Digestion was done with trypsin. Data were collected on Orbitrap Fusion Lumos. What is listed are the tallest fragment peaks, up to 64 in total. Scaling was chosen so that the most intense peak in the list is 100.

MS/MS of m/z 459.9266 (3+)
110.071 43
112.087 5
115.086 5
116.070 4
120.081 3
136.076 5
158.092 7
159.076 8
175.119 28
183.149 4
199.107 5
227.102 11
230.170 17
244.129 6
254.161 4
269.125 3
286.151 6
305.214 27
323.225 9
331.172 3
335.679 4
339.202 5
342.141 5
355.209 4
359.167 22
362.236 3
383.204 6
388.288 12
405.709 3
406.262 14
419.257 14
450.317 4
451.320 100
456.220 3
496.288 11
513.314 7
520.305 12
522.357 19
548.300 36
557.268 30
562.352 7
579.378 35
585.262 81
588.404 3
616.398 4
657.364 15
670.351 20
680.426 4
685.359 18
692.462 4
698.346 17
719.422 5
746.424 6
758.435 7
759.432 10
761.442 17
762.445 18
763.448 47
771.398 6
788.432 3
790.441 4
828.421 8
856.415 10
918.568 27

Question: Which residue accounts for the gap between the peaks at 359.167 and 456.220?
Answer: Peak-to-peak difference 97.053; matches proline (P), residue mass 97.053.

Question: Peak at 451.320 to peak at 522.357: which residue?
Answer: The peaks are 71.037 apart, matching alanine (A) with residue mass 71.037.

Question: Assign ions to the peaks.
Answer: 451.320 is y1, 585.262 is b5, 579.378 is y3, 557.268 is a5, 305.214 is intact tag, 359.167 is b3, 670.351 is a6, 522.357 is y2, 698.346 is b6, 496.288 is internal RPEL, 856.415 is b8, 828.421 is a8, 562.352 is y3-17, 383.204 is internal RPE, 342.141 is b3-17, 112.087 is imm. R-17, 680.426 is y4, 456.220 is b4, 331.172 is a3

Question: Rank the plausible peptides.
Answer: SDRPELTGAK(+304.21), confident, 99%